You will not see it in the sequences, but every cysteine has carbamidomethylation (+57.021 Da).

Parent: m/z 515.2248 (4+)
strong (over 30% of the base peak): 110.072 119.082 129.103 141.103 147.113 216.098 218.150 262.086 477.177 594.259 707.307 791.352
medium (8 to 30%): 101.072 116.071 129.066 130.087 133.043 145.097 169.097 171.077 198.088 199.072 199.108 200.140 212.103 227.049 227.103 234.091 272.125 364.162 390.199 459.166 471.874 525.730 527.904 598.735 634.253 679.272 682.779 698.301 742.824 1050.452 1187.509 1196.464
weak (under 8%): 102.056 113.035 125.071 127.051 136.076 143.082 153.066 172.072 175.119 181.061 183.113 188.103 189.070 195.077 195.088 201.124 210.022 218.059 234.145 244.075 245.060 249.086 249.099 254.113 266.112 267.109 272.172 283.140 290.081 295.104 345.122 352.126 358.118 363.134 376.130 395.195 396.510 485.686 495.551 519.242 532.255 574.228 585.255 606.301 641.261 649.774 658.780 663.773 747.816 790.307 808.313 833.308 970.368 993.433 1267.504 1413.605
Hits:
* TCTNPAPEHGGKECEGDAK [0.99]
Chemical formula: C81H128N26O33S2; Precursor error: +5.9 ppm; Bond coverage: 15 of 18; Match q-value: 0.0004; Protein match: Coadhesin-like (LOC116291854, A0A6P8HJ95); Order not fixed by the main ion series: T1-C2, G11-K12, G16-D17
Peak labels: 102.056 imm. E | 110.072 imm. H | 129.103 y1-H2O | 130.087 y1-NH3 | 133.043 imm. C(cam) | 141.103 internal PA-CO | 147.113 y1 | 169.097 internal PA | 188.103 internal TN-CO | 195.088 internal HG | 198.088 internal TN-H2O | 199.108 internal PE-CO | 200.140 y2-H2O | 201.124 y2-NH3 | 212.103 internal NP | 216.098 internal TN | 218.150 y2 | 227.103 internal PE | 234.091 a2 | 244.075 b2-H2O | 249.099 internal EH-H2O | 262.086 b2 | 267.109 internal EH | 283.140 internal NPA | 290.081 internal EC | 345.122 b3-H2O | 358.118 internal CTN-H2O | 363.134 b3 | 364.162 internal PEH | 376.130 internal CTN | 390.199 y4 | 395.195 internal PAPE | 396.510 y11^3+ | 459.166 b4-H2O | 471.874 y13^3+ | 477.177 b4 | 495.551 y14^3+ | 519.242 y5 | 525.730 y10^2+ | 527.904 y15^3+ | 532.255 internal PAPEH | 574.228 b5 | 585.255 y11-H2O^2+ | 594.259 y11^2+ | 606.301 internal PEHGGK | 649.774 y12-H2O^2+ | 658.780 y12^2+ | 679.272 y6 | 698.301 y13-H2O^2+ | 707.307 y13^2+ | 742.824 y14^2+ | 790.307 y7-H2O | 791.352 y15^2+ | 808.313 y7 | 993.433 y9 | 1050.452 y10 | 1187.509 y11 | 1413.605 y13

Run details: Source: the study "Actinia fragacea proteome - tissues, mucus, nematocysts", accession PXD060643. The biological material was derived from Actinia fragacea. Digested with trypsin. Measured on Q Exactive HF (HCD).